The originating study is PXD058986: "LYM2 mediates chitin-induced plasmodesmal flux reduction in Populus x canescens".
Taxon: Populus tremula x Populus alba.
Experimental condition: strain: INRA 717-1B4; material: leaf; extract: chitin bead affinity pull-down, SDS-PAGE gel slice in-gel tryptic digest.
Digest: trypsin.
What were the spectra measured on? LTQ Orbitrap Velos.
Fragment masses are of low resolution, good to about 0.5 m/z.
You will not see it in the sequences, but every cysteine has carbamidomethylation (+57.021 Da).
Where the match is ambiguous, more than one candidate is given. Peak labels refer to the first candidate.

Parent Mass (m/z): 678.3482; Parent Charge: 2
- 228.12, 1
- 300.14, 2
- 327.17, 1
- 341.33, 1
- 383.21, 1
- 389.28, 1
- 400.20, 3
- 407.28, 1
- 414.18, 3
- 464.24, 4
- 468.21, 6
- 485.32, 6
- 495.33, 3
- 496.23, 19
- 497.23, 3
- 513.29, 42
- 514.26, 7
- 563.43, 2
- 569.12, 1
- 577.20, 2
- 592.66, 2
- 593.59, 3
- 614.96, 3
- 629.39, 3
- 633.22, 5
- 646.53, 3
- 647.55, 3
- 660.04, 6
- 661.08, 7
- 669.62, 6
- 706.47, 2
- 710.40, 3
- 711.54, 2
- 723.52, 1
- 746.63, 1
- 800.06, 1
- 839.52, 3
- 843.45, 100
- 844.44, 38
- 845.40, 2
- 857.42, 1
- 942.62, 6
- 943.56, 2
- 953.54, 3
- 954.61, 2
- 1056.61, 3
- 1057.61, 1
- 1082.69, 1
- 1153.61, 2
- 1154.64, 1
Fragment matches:
ion	m/z
y7	843.45
b5	513.29
y7 iso1	844.44
b5-NH3	496.23
b5 iso1	514.26
y8	942.62
a5	485.32
y5	633.22
b5-NH3 iso1	497.23
b5-H2O	495.33
y9	1056.61
b4	414.18
y8 iso1	943.56
y3	389.28
y9 iso1	1057.61
Call: ADLNVPLDENQK
Assignment confidence: 0.90
Mods: none; Chemical formula: C57H94N16O22; Explained intensity: 73%; Bonds covered: 5 of 11; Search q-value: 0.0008